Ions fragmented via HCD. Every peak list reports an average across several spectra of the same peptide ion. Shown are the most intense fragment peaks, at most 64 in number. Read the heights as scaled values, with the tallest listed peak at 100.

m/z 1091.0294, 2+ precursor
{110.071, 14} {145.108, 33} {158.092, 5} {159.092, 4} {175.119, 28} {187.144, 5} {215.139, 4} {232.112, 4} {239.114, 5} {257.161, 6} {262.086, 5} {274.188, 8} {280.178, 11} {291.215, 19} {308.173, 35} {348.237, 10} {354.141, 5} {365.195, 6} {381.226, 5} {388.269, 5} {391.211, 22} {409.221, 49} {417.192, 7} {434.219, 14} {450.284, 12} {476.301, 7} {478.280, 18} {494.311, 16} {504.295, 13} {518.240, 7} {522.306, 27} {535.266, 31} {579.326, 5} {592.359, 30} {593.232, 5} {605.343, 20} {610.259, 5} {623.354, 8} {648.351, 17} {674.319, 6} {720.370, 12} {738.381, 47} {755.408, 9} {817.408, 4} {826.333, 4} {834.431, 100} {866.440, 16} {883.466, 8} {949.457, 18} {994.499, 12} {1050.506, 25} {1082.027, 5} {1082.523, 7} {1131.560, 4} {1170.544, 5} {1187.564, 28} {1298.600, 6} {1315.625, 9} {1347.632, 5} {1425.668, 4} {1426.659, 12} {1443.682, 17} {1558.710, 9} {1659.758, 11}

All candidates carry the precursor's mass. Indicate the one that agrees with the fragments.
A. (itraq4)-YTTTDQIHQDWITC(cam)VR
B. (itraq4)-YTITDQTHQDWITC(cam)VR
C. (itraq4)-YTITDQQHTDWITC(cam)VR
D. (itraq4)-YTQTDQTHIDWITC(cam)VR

C: (itraq4)-YTITDQQHTDWITC(cam)VR.

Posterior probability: 99%
Matched peaks:
mz,ion
175.119,y(1)
274.188,y(2)
434.219,y(3)
535.266,y(4)
648.351,y(5)
834.431,y(6)
949.457,y(7)
1050.506,y(8)
1187.564,y(9)
1315.625,y(10)
1443.682,y(11)
1558.710,y(12)
1659.758,y(13)
308.173,b(1)
409.221,b(2)
522.306,b(3)
623.354,b(4)
738.381,b(5)
866.440,b(6)
994.499,b(7)
1131.560,b(8)
1347.632,b(10)
674.319,b(10)^2
158.092,y(1)-17
257.161,y(2)-17
417.192,y(3)-17
518.240,y(4)-17
817.408,y(6)-17
1170.544,y(9)-17
1298.600,y(10)-17
1425.668,y(11)-18
1426.659,y(11)-17
391.211,b(2)-18
504.295,b(3)-18
605.343,b(4)-18
720.370,b(5)-18
280.178,a(1)
381.226,a(2)
494.311,a(3)
1082.027,precursor-18^2
1082.523,precursor-17^2
187.144,int TI-28
215.139,int TI
239.114,int HT
262.086,int TC(cam)
354.141,int HTD
110.071,immonium H
159.092,immonium W
145.108,cleaved tag